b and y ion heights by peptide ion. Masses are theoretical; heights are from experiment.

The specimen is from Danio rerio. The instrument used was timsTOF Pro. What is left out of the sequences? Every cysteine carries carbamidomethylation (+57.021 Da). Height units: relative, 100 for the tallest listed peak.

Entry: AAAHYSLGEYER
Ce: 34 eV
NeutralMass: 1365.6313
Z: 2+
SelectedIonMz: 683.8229
mass_to_charge: [351.178, 514.241, 601.273, 653.289, 766.373, 771.378, 853.405, 1016.468]
i: [100, 28, 31, 19, 59, 65, 79, 45]
ann: ["b4", "b5", "b6", "y5", "y6", "b8", "y7", "y8"]

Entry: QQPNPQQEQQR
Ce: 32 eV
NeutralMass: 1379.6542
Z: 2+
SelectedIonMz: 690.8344
mass_to_charge: [257.124, 354.177, 431.236, 468.220, 560.279, 565.273, 688.337, 816.396, 913.449, 1027.492, 1124.544]
i: [62, 14, 65, 100, 33, 75, 32, 33, 52, 49, 33]
ann: ["b2", "b3", "y3", "b4", "y4", "b5", "y5", "y6", "y7", "y8", "y9"]

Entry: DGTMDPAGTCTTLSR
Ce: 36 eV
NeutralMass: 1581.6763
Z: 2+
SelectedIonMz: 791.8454
mass_to_charge: [262.151, 274.103, 405.144, 476.283, 520.171, 577.330, 617.224, 688.261, 737.361, 745.282, 838.409, 895.430, 966.467, 1063.520, 1178.547, 1309.588]
i: [71, 64, 39, 40, 71, 48, 87, 61, 56, 35, 33, 71, 29, 100, 13, 43]
ann: ["y2", "b3", "b4", "y4", "b5", "y5", "b6", "b7", "y6", "b8", "y7", "y8", "y9", "y10", "y11", "y12"]

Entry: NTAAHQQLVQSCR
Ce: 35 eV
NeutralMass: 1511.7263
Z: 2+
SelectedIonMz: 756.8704
mass_to_charge: [287.135, 335.150, 358.172, 422.182, 495.231, 550.240, 623.290, 649.309, 751.348, 762.393, 864.432, 890.451, 963.501, 1018.510, 1155.569, 1226.606]
i: [24, 28, 29, 100, 65, 63, 28, 34, 49, 48, 51, 24, 27, 12, 71, 28]
ann: ["b3", "y2", "b4", "y3", "b5", "y4", "b6", "y5", "b7", "y6", "b8", "y7", "b9", "y8", "y9", "y10"]

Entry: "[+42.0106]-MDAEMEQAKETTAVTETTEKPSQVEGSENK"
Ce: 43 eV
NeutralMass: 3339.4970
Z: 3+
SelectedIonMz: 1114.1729
mass_to_charge: [289.085, 360.122, 489.165, 534.252, 620.205, 663.294, 704.292, 716.849, 739.811, 767.373, 877.307, 948.344, 954.914, 1017.995, 1074.506, 1296.635]
i: [26, 13, 100, 27, 11, 12, 50, 27, 74, 71, 33, 32, 43, 25, 31, 26]
ann: ["b2", "b3", "b4", "y5", "b5", "y6", "b12++", "y13++", "b13++", "y14++", "b7", "b8", "b17++", "y19++", "y10", "y24++"]

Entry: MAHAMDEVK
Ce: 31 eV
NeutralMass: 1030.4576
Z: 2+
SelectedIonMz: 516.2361
mass_to_charge: [203.085, 246.181, 340.144, 375.224, 411.181, 490.251, 542.221, 621.291, 657.248, 692.328, 786.291, 829.387, 885.359, 900.424]
i: [4, 30, 82, 23, 87, 27, 13, 43, 35, 100, 2, 27, 7, 2]
ann: ["b2", "y2", "b3", "y3", "b4", "y4", "b5", "y5", "b6", "y6", "b7", "y7", "b8", "y8"]

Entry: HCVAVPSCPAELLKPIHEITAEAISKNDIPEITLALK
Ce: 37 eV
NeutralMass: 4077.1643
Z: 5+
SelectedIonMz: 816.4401
mass_to_charge: [260.197, 298.097, 331.234, 332.665, 376.181, 397.165, 442.776, 444.318, 456.197, 468.202, 499.318, 504.723, 540.242, 545.366, 567.271, 604.763, 658.450, 661.305, 664.324, 677.901, 717.847, 721.417, 751.356, 777.959, 781.895, 787.492, 813.477, 830.421, 877.999, 884.545, 886.963, 911.386, 913.517, 955.492, 964.041, 997.629, 1020.014, 1020.583, 1076.556, 1079.476, 1085.104, 1112.656, 1153.634, 1208.519, 1226.699, 1258.702, 1262.638, 1321.603, 1322.750, 1354.794, 1362.696, 1441.826, 1562.782]
i: [3, 5, 1, 4, 1, 7, 9, 2, 4, 11, 1, 5, 3, 3, 100, 3, 2, 4, 2, 3, 2, 4, 7, 6, 1, 3, 3, 2, 3, 26, 1, 5, 3, 4, 3, 4, 3, 3, 3, 1, 1, 3, 1, 1, 2, 3, 2, 2, 3, 1, 2, 2, 3]
ann: ["y2", "b2", "y3", "b6++", "b7++", "b3", "y8++", "y4", "b8++", "b4", "y9++", "b9++", "b10++", "y5", "b5", "b11++", "y6", "b12++", "b6", "y12++", "b13++", "y13++", "b7", "y14++", "b14++", "y7", "y15++", "b15++", "y16++", "y8", "b16++", "b8", "y17++", "b17++", "y18++", "y9", "b18++", "y19++", "b19++", "b10", "y20++", "y10", "y21++", "b11", "y11", "y23++", "b23++", "b12", "y24++", "y12", "b25++", "y13", "b14"]

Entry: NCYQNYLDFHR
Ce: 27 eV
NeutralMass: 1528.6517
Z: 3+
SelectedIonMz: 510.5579
mass_to_charge: [230.127, 275.081, 312.178, 438.144, 459.246, 546.765, 566.203, 574.273, 628.296, 680.246, 687.357, 708.312, 843.309, 850.421, 964.464, 1071.420, 1092.522]
i: [100, 34, 12, 52, 34, 27, 48, 13, 56, 45, 51, 31, 39, 49, 31, 14, 14]
ann: ["y3++", "b2", "y2", "b3", "y3", "y8++", "b4", "y4", "y9++", "b5", "y5", "y10++", "b6", "y6", "y7", "b8", "y8"]

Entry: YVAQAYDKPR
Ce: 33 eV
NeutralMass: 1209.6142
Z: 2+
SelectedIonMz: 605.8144
mass_to_charge: [263.139, 272.172, 334.176, 400.267, 462.235, 515.294, 533.272, 678.357, 696.335, 749.394, 811.362, 877.453, 948.490, 1047.558]
i: [32, 11, 28, 27, 19, 80, 34, 91, 15, 100, 24, 27, 76, 10]
ann: ["b2", "y2", "b3", "y3", "b4", "y4", "b5", "y5", "b6", "y6", "b7", "y7", "y8", "y9"]